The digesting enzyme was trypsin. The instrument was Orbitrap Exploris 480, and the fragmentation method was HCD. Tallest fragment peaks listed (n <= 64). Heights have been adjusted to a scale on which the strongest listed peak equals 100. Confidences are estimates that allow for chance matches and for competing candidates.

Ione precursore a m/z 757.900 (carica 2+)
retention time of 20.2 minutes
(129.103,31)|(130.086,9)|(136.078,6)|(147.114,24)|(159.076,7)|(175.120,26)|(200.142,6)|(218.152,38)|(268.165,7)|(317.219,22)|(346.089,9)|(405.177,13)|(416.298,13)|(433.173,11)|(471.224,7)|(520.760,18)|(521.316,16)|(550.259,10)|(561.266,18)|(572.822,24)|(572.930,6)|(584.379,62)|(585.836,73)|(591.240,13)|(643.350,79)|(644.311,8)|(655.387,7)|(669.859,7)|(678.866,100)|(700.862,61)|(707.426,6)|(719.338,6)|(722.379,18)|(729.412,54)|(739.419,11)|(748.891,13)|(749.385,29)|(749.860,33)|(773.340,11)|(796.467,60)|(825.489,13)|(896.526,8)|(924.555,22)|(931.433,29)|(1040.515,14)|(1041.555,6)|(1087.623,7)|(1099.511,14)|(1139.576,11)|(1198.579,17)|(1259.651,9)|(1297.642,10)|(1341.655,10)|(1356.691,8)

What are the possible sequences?
ASPDGYKPDPAVVAK
Estimated confidence: 0.99

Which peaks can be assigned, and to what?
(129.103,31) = y1-18|(130.086,9) = y1-17|(136.078,6) = Imm-Y|(147.114,24) = y1|(159.076,7) = b2|(175.120,26) = unassigned|(200.142,6) = y2-18|(218.152,38) = y2|(268.165,7) = internal PAV|(317.219,22) = y3|(346.089,9) = unassigned|(405.177,13) = unassigned|(416.298,13) = unassigned|(433.173,11) = internal PDGY|(471.224,7) = unassigned|(520.760,18) = unassigned|(521.316,16) = unassigned|(550.259,10) = b11^2|(561.266,18) = internal PDGYK|(572.822,24) = y11^2|(572.930,6) = unassigned|(584.379,62) = y6|(585.836,73) = unassigned|(591.240,13) = b6|(643.350,79) = unassigned|(644.311,8) = unassigned|(655.387,7) = unassigned|(669.859,7) = y13-18^2|(678.866,100) = y13^2|(700.862,61) = unassigned|(707.426,6) = unassigned|(719.338,6) = b7|(722.379,18) = y14^2|(729.412,54) = unassigned|(739.419,11) = unassigned|(748.891,13) = parent-18^2|(749.385,29) = parent-17^2|(749.860,33) = unassigned|(773.340,11) = unassigned|(796.467,60) = y8|(825.489,13) = unassigned|(896.526,8) = unassigned|(924.555,22) = y9|(931.433,29) = b9|(1040.515,14) = unassigned|(1041.555,6) = unassigned|(1087.623,7) = y10|(1099.511,14) = b11|(1139.576,11) = unassigned|(1198.579,17) = b12|(1259.651,9) = y12|(1297.642,10) = b13|(1341.655,10) = unassigned|(1356.691,8) = unassigned

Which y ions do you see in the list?
y1, y2, y3, y6, y8, y9, y10, y11, y12, y13 and y14.

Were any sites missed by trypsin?
No.

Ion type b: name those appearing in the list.
b2, b6, b7, b9, b11, b12 and b13.

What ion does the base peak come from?
The peak at m/z 678.866 belongs to y13^2, i.e. the last 13 residues (PDGYKPDPAVVAK), charge 2+.